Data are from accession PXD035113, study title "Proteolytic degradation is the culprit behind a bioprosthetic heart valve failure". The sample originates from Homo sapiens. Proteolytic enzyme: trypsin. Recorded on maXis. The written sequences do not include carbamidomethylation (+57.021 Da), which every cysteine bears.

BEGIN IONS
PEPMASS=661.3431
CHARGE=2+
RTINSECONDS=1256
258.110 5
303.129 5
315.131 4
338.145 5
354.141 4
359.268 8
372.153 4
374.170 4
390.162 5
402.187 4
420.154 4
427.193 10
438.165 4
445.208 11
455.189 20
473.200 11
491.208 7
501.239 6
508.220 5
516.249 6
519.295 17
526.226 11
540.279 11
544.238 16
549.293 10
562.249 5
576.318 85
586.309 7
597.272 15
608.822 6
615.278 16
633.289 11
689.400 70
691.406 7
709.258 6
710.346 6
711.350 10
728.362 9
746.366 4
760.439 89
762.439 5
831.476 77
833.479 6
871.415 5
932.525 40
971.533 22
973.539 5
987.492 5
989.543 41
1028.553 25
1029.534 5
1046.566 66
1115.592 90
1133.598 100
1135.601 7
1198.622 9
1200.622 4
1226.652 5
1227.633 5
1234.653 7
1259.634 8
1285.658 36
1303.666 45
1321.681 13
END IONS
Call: STSGGTAALGCLVK [0.99]
Formula: C54H96N16O20S; Theoretical neutral mass: 1320.6708 Da; Mass error: +0.7 ppm; Intensity explained: 73%; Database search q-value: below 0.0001; Stretches of unproven order: L12-K14
Interpreted peaks:
258.11,b3-H2O
303.13,int TSGG
315.13,b4-H2O
359.27,y3
372.15,b5-H2O
390.16,b5
473.20,b6-H2O
491.21,b6
519.30,y4
544.24,b7-H2O
562.25,b7
576.32,y5
608.82,y13-H2O²⁺
615.28,b8-H2O
633.29,b8
689.40,y6
728.36,b9-H2O
746.37,b9
760.44,y7
831.48,y8
932.53,y9
971.53,y10-H2O
989.54,y10
1028.55,y11-H2O
1029.53,y11-NH3
1046.57,y11
1115.59,y12-H2O
1133.60,y12
1234.65,y13
1321.68,precursor